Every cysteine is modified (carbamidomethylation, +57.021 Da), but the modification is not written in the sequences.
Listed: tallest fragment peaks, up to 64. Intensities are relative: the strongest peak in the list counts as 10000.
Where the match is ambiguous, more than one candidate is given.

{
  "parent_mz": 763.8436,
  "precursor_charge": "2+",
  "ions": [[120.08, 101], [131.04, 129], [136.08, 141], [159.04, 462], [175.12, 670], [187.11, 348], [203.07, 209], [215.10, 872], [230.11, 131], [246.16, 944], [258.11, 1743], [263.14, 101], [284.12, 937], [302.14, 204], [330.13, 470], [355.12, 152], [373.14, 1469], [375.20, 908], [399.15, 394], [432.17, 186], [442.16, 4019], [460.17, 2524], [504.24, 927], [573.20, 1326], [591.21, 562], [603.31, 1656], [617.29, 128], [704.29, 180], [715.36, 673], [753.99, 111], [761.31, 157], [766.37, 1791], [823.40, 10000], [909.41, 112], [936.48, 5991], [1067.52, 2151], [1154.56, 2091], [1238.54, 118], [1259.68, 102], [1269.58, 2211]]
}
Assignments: 175.12: y1 | 246.16: y2 | 375.20: y3 | 504.24: y4 | 603.31: y5 | 766.37: y6 | 823.40: y7 | 936.48: y8 | 1067.52: y9 | 1154.56: y10 | 1269.58: y11 | 159.04: b1 | 258.11: b2 | 373.14: b3 | 460.17: b4 | 591.21: b5 | 704.29: b6 | 761.31: b7 | 355.12: b3-H2O | 442.16: b4-H2O | 573.20: b5-H2O | 131.04: a1 | 230.11: a2 | 432.17: a4 | 187.11: internal VD-CO | 203.07: internal DS | 215.10: internal VD | 263.14: internal YV | 284.12: internal VDS-H2O | 302.14: internal VDS | 330.13: internal EEA | 136.08: imm. Y
Proposed sequence: [Carbamyl]-DVDSMLGYVEEAR
Match confidence: 90%
Could also be: none
Mods: carbamylation on the N-terminus
Mass error: +0.5 ppm
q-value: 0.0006
Measured neutral mass: 1525.673 Da

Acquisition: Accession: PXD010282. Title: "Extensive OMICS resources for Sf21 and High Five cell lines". Organisms in this study: Spodoptera frugiperda and Trichoplusia ni. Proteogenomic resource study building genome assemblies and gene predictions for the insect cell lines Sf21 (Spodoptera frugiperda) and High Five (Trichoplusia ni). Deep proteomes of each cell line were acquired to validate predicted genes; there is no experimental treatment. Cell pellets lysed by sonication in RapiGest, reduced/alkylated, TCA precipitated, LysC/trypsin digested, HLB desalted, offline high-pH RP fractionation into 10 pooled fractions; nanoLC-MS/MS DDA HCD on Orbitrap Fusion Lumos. Proteolysis was carried out with trypsin. Where isotope peaks gave a fragment's charge, it was converted to its singly charged m/z.